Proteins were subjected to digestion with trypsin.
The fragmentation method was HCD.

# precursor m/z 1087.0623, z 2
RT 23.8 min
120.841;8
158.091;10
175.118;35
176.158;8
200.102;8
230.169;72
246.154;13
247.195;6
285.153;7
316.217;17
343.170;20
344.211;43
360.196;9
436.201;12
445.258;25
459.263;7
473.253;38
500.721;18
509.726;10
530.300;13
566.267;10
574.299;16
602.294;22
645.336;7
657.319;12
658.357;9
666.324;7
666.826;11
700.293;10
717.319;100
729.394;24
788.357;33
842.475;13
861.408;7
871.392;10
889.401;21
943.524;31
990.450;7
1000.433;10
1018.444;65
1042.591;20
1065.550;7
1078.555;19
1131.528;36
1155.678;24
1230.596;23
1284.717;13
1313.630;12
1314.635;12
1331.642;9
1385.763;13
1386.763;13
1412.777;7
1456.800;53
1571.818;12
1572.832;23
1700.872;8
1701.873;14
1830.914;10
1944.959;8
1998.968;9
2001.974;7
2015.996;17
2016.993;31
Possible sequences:
#1 [+229.1629]-NEEDATELVTLAQAVNAR (0.99)
PTMs: a TMT 6/10/11-plex tag on the N-terminus | Formula: C88[13C]4H154N25[15N]O34 | Monoisotopic mass: 2172.1225 Da | Mass error: -5.7 ppm | Intensity explained: 81% | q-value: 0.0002
Fragment assignments:
158.09  y1-NH3
175.12  y1
200.10  internal AQ
230.17  intact tag
246.15  y2
285.15  internal AVN
316.22  a1
343.17  y3-NH3
344.21  b1
360.20  y3
445.26  a2
459.26  y4
473.25  b2
530.30  y5
574.30  a3
602.29  b3
658.36  y6
700.29  b4-NH3
717.32  b4
729.39  y7
788.36  b5
842.48  y8
861.41  a6
871.39  b6-H2O
889.40  b6
943.52  y9
990.45  a7
1000.43  b7-H2O
1018.44  b7
1042.59  y10
1078.56  precursor-NH3²⁺
1131.53  b8
1155.68  y11
1230.60  b9
1284.72  y12
1313.63  b10-H2O
1314.64  b10-H2O M+1
1331.64  b10
1385.76  y13
1386.76  y13 M+1
1456.80  y14
1571.82  y15
1700.87  y16
1701.87  y16 M+1